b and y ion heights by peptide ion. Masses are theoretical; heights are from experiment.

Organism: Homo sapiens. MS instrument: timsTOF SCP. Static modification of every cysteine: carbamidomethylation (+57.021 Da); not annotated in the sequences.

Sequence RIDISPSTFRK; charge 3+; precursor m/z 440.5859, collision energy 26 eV
368.211	347	y6^2
385.214	595	b7^2
385.219	999	b3
450.282	347	y3
498.303	941	b4
509.272	554	b9^2
551.330	757	y4
585.336	629	b5
638.362	208	y5
735.415	716	y6

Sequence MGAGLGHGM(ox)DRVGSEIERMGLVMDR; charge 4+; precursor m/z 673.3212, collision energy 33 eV
260.106	999	b3
317.128	252	b4
421.186	240	y3
430.212	112	b5
489.255	248	y8^2
520.255	172	y4
610.318	360	y10^2
624.292	76	b7
633.339	104	y5
674.839	260	y11^2
681.314	268	b8
690.360	80	y6
718.355	360	y12^2
736.324	380	b15^2
746.866	228	y13^2
821.401	104	y7
874.451	148	y15^2

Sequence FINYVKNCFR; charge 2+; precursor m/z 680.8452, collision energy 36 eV
261.160	150	b2
322.187	263	y2
375.203	734	b3
482.218	229	y3
538.266	220	b4
596.261	577	y4
637.334	65	b5
724.356	999	y5
823.424	495	y6
986.488	396	y7
1100.531	215	y8

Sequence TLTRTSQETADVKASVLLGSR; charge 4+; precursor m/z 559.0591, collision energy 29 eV
316.187	302	b3
319.172	323	y3
432.257	719	y4
459.238	410	b8^2
465.790	474	y9^2
472.288	230	b4
515.324	999	y10^2
545.341	740	y5
572.838	467	y11^2
573.336	288	b5
608.356	381	y12^2
644.409	345	y6
658.880	144	y13^2
660.367	446	b6
723.402	417	y14^2
731.441	316	y7
751.894	611	b14^2
788.426	180	b7
795.410	316	b15^2
802.478	331	y8
844.944	611	b16^2
917.469	352	b8
930.573	388	y9
959.521	165	y18^2
1018.516	266	b9
1029.641	280	y10
1089.553	172	b10

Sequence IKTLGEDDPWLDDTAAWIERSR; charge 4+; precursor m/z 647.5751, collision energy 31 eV
262.151	389	y2
343.234	295	b3
436.722	389	b8^2
456.318	338	b4
459.251	267	y7^2
494.770	253	y8^2
545.294	380	y9^2
547.295	431	y4
578.288	286	b10^2
602.807	295	y10^2
642.382	122	b6
660.321	999	y11^2
716.863	835	y12^2
809.902	239	y13^2
858.429	295	y14^2
872.436	183	b8
917.495	192	y7
1123.030	42	y19^2

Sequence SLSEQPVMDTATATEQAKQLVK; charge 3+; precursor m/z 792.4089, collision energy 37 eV
246.181	324	y2
288.155	344	b3
359.265	422	y3
417.198	487	b4
487.324	493	y4
545.257	370	b5
558.325	474	y10^2
608.848	506	y11^2
615.419	311	y5
642.309	298	b6
644.367	318	y12^2
686.456	350	y6
694.891	337	y13^2
741.378	279	b7
752.404	519	y14^2
814.515	337	y7
817.925	500	y15^2
867.459	389	y16^2
872.418	272	b8
915.985	999	y17^2
943.557	253	y8
980.014	331	y18^2
1044.536	266	y19^2
1044.605	130	y9
1088.052	331	y20^2
1115.642	389	y10

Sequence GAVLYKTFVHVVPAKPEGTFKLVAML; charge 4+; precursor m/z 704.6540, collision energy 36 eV
228.134	419	b3
263.142	654	y2
334.180	185	y3
341.218	364	b4
433.248	197	y4
490.284	419	b9^2
504.282	308	b5
546.332	55	y5
554.807	666	y10^2
558.814	500	b10^2
603.334	999	y11^2
608.348	407	b11^2
632.377	351	b6
657.882	234	b12^2
667.381	308	y12^2
674.427	308	y6
702.900	481	y13^2
706.408	592	b13^2
733.424	111	b7
751.426	419	y14^2
800.960	537	y15^2
805.974	222	b15^2
850.494	55	y16^2
880.493	240	b8
979.561	278	b9
979.565	111	y9
1116.620	148	b10
1205.660	160	y11

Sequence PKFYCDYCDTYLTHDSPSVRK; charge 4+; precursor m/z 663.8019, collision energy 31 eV
226.155	169	b2
303.214	116	y2
337.203	407	y6^2
348.662	204	b5^2
373.223	404	b3
394.717	191	y7^2
402.282	332	y3
406.176	767	b6^2
463.246	138	y8^2
487.707	517	b7^2
489.314	235	y4
513.770	774	y9^2
536.287	398	b4
567.723	432	b8^2
570.312	582	y10^2
586.367	141	y5
625.236	323	b9^2
651.844	629	y11^2
673.399	536	y6
675.760	260	b10^2
696.317	282	b5
702.367	207	y12^2
759.881	927	y13^2
788.426	714	y7
811.344	420	b6
839.896	999	y14^2
864.358	91	b13^2
921.428	182	y15^2
925.485	63	y8
974.408	313	b7
978.941	194	y16^2
1026.533	113	y9
1058.957	179	y17^2
1134.438	110	b8
1139.617	41	y10
1302.680	122	y11

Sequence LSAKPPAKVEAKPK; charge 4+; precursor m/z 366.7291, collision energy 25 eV
244.166	493	y2
400.255	671	b4
532.827	821	y10^2
594.361	301	b6
665.398	999	b7
671.409	630	y6

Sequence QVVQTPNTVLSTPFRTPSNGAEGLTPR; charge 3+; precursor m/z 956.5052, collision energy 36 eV
228.134	544	b2
272.172	641	y2
327.203	999	b3
455.261	336	b4
543.325	470	y5
556.309	723	b5
800.416	619	y15^2
800.426	350	y8
850.939	343	y16^2
894.455	679	y17^2
914.469	343	y9
950.997	97	y18^2
967.521	395	b9
1080.605	253	b10
1156.603	559	y22^2

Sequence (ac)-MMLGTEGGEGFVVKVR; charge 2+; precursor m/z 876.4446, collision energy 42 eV
274.187	437	y2
305.099	999	b2
402.282	457	y3
418.183	437	b3
475.204	316	b4
501.351	340	y4
576.252	129	b5
600.419	183	y5
705.295	172	b6
747.488	140	y6
762.316	199	b7
804.509	238	y7
819.338	222	b8
933.552	472	y8
948.380	90	b9
990.573	238	y9
1047.595	414	y10
1176.637	140	y11
1251.538	156	b12
1277.685	109	y12